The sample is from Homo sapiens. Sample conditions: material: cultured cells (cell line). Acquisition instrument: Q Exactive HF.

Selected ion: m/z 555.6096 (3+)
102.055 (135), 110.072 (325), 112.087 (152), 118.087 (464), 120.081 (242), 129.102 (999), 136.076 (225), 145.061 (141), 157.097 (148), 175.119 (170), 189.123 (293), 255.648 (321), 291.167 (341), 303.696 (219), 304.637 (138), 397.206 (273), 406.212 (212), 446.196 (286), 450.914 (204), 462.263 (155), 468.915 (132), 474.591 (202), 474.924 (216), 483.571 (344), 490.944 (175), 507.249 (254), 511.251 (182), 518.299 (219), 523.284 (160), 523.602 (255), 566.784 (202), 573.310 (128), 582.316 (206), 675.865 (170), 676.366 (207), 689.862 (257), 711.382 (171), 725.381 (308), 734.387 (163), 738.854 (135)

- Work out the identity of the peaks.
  {"118.087": "y1", "291.167": "b5-98^2", "255.648": "b4-98^2", "725.381": "b14-98^2", "189.123": "y2", "446.196": "b7^2", "397.206": "b7-98^2", "689.862": "b13-98^2", "582.316": "b10-98^2", "566.784": "b9^2", "112.087": "immonium R-17", "304.637": "b4^2", "738.854": "b13^2", "102.055": "immonium E"}

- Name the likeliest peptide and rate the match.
  * RQRS(ph)APDLKESGAAV: 0.98